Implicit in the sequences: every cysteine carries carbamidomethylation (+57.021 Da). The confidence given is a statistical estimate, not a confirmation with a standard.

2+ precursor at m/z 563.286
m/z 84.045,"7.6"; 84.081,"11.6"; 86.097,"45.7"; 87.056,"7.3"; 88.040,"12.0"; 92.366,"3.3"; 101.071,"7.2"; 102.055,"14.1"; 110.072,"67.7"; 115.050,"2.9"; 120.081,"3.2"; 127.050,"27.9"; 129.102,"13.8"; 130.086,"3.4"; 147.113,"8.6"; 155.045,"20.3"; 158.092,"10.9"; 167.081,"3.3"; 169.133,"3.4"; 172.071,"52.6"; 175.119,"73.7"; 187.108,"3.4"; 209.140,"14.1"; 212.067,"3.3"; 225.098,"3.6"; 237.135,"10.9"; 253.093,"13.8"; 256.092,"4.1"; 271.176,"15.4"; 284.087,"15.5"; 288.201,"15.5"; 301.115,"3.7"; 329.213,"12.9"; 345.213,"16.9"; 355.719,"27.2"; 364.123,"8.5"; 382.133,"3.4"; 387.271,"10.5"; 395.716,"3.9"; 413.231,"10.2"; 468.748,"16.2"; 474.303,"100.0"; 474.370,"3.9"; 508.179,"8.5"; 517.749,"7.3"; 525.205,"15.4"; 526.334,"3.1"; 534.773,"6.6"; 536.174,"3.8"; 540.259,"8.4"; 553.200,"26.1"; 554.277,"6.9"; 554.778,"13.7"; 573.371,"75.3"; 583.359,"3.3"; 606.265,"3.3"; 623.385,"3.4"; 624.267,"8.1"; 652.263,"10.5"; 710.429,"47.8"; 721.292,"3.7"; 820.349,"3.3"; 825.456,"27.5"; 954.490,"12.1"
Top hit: GNEDHVSVIR
Estimated probability: 0.99
Also possible: none in contention
Modified residues: none | Backbone bonds with an ion: 9 of 9 | Order not shown by the fragments: none
Peak annotations: 175.119: y1 | 288.201: y2 | 387.271: y3 | 474.303: y4 | 573.371: y5 | 710.429: y6 | 355.719: y6^2+ | 825.456: y7 | 413.231: y7^2+ | 954.490: y8 | 534.773: y9^2+ | 172.071: b2 | 301.115: b3 | 553.200: b5 | 652.263: b6 | 158.092: y1-17 | 271.176: y2-17 | 468.748: y8-18^2+ | 155.045: b2-17 | 284.087: b3-17 | 536.174: b5-17 | 721.292: b7-18 | 820.349: b8-18 | 525.205: a5 | 554.277: p-18^2+ | 187.108: VS internal | 209.140: HV-28 internal | 225.098: DH-28 internal | 237.135: HV internal | 253.093: DH internal | 364.123: EDH-18 internal | 382.133: EDH internal | 84.045: imm. E-18 | 86.097: imm. L/I | 87.056: imm. N | 88.040: imm. D | 102.055: imm. E | 110.072: imm. H

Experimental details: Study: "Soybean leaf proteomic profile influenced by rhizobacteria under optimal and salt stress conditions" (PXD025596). The material is from Glycine max. Recorded for this sample: material: leaf; setting: growth chamber, vermiculite; time: 28 days after planting. Protease: trypsin. The data come from Q Exactive HF.